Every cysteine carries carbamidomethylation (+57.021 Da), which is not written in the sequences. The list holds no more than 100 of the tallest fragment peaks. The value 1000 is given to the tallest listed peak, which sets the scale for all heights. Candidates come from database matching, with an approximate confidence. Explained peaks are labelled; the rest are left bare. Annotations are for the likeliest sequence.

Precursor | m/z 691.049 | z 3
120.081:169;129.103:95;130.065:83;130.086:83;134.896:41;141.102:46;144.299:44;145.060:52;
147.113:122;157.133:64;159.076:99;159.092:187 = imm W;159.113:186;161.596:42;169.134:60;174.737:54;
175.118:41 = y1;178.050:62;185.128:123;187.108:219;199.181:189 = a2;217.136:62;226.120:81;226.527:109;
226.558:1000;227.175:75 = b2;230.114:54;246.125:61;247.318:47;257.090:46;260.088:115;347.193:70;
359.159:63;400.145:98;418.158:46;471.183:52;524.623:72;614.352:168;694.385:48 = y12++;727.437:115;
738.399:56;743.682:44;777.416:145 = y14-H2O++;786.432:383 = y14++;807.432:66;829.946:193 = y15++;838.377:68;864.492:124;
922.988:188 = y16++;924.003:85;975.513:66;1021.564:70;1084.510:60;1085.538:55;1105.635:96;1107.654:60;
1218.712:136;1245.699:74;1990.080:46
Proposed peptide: LIWSPSGPSYTPLEVLRR
Certainty: 90%
Formula: C96H151N25O26
Theoretical neutral mass: 2070.1262 Da
Explained intensity: 22%
Bonds covered: 5 of 17
Protein match: Uncharacterized protein (FOMPIDRAFT_1156848, S8FTQ8)
Location: 11-28
Stretches of unproven order: P5-S6, G7-R17

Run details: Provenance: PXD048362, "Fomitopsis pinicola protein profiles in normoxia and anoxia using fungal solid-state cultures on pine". The sample analysed here came from Fomitopsis pinicola. Proteolytic enzyme: trypsin. Source instrument: Orbitrap Exploris 480.